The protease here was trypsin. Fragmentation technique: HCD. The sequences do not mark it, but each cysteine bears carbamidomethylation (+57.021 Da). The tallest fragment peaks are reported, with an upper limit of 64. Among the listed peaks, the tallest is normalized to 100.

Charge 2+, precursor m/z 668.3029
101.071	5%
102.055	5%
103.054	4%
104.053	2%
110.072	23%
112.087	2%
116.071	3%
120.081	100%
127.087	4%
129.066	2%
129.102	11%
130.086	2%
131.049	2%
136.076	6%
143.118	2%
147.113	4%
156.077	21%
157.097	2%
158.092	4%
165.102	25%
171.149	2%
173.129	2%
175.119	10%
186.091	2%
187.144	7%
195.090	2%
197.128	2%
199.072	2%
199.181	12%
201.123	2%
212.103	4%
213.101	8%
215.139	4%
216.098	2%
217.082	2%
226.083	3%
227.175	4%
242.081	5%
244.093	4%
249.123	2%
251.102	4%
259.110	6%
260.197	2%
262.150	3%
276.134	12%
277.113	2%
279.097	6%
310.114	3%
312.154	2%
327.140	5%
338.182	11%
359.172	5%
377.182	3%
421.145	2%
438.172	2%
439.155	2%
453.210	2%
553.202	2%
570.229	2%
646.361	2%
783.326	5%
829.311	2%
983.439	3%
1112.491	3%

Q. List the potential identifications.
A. FQTLFENENGH
P(correct): 0.99

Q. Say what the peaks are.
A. 101.07 [imm Q] | 102.06 [imm E] | 110.07 [imm H] | 120.08 [imm F] | 156.08 [y1] | 187.14 [internal TL-CO] | 197.13 [internal TL-H2O] | 213.10 [y2] | 215.14 [internal TL] | 216.10 [internal EN-CO] | 226.08 [internal EN-H2O] | 244.09 [internal EN] | 259.11 [b2-NH3] | 276.13 [b2] | 310.11 [y3-NH3] | 327.14 [y3] | 359.17 [b3-H2O] | 377.18 [b3] | 438.17 [y4-H2O] | 439.16 [y4-NH3] | 553.20 [y5-NH3] | 570.23 [y5] | 829.31 [y7-NH3]

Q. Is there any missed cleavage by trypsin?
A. None were missed.

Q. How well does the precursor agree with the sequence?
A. That is an error of +1.6 ppm, since the calculated m/z is 668.3018.

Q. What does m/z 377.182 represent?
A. The m/z 377.182 peak is b3, meaning the first 3 residues (FQT), charge 1+.

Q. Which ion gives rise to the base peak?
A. The ion imm F accounts for m/z 120.081: the immonium ion of phenylalanine.